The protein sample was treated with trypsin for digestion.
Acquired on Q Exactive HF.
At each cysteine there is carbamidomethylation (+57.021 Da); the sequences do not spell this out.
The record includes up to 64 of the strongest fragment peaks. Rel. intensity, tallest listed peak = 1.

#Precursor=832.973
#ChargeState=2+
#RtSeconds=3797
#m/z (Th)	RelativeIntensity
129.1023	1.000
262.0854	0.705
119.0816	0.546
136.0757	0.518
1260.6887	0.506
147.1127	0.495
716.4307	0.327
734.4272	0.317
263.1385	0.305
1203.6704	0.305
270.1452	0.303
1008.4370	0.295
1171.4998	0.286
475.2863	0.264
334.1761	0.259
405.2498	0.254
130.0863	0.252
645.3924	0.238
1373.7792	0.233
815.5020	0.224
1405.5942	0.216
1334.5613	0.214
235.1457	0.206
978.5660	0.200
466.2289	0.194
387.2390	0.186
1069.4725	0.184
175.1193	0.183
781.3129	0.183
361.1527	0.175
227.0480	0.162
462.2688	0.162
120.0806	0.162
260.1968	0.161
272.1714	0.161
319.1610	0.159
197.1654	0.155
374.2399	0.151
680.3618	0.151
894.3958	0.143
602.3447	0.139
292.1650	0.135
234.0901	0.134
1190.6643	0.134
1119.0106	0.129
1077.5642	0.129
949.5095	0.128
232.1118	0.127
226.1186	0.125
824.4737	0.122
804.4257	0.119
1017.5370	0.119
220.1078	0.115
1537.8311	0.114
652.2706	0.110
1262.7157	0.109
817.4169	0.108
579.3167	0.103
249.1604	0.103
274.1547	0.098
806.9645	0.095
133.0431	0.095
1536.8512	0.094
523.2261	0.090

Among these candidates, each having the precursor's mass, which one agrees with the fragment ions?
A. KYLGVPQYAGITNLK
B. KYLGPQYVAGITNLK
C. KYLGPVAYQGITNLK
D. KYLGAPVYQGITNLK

It is B, KYLGPQYVAGITNLK. Per candidate, the matched b and y ions number 17 for A, 19 for B, 15 for C and 15 for D.

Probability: 0.99
Labelled peaks: 147.1127 y1, 260.1968 y2, 374.2399 y3, 475.2863 y4, 645.3924 y6, 716.4307 y7, 815.5020 y8, 978.5660 y9, 1203.6704 y11, 602.3447 y11^2, 1260.6887 y12, 1373.7792 y13, 1536.8512 y14, 292.1650 b2, 405.2498 b3, 462.2688 b4, 949.5095 b8, 1077.5642 b10, 1190.6643 b11, 129.1023 y1-H2O, 130.0863 y1-NH3, 274.1547 b2-H2O, 387.2390 b3-H2O, 334.1761 int. YLG, 136.0757 immonium Y